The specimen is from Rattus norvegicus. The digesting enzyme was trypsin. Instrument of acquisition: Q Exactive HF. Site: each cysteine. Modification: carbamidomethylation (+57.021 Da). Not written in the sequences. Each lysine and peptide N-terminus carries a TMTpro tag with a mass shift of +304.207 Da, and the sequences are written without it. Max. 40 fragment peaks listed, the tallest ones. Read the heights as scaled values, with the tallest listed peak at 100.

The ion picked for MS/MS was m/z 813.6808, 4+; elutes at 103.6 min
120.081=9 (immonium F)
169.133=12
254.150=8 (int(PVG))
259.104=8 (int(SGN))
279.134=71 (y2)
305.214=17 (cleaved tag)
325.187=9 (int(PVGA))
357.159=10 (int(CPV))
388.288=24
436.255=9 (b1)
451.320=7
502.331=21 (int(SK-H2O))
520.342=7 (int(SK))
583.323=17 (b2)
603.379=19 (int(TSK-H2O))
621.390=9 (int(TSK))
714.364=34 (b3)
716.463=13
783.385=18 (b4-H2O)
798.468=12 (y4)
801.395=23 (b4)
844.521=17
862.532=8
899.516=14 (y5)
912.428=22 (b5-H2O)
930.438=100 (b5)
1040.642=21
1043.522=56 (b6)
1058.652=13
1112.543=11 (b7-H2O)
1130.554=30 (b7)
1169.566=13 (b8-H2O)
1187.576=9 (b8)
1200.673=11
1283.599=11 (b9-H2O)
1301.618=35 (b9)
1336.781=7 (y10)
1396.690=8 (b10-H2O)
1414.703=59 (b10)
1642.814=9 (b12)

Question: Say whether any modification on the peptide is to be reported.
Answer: No, none.

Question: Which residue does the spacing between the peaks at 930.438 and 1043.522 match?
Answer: For a gap of 113.084, the match is leucine or isoleucine (L/I), with residue mass 113.084.

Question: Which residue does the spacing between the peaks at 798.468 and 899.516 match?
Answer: The spacing of 101.048 matches threonine (T), whose residue mass is 101.048.

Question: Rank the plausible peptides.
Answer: MFMSELSGNIIDICPVGALTSKPY, probability 0.99

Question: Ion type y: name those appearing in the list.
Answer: y2, y4, y5 and y10.